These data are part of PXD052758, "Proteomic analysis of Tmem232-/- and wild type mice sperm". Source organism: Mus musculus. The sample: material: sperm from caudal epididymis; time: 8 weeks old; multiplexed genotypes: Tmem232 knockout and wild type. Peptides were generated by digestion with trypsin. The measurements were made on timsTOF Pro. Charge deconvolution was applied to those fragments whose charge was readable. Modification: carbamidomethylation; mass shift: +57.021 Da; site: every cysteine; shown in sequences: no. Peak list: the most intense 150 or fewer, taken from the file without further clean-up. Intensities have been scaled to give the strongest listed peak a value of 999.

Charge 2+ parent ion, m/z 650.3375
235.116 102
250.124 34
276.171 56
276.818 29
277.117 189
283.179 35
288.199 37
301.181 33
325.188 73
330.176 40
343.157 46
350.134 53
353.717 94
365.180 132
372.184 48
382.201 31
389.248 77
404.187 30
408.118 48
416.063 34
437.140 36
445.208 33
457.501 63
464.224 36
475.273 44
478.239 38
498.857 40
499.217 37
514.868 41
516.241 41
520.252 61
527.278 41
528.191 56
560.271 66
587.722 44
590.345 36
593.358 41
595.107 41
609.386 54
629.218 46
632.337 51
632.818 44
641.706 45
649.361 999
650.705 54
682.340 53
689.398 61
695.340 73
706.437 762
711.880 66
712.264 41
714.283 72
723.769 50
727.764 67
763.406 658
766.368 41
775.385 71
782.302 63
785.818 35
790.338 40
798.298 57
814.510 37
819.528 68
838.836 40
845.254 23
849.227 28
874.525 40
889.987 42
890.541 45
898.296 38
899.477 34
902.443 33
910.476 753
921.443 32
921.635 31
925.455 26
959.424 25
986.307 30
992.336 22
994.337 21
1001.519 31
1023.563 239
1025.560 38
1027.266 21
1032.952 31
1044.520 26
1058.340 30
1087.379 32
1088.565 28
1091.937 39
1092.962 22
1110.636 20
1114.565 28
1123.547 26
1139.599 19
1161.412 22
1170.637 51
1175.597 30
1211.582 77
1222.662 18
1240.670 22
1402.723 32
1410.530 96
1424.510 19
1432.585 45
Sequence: EFLFNPYLTR
Posterior probability: 99%
Not ruled out: none
Error: -4.2 ppm
Backbone bonds with an ion: 7 of 9
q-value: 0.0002
Order not fixed by the main ion series: P6-Y7, T9-R10
Annotated peaks:
  276.171 y2
  277.117 b2
  325.188 y5²⁺
  372.184 b3-H2O
  382.201 y6²⁺
  389.248 y3
  632.337 y5-NH3
  763.406 y6
  910.476 y7
  1023.563 y8
  1170.637 y9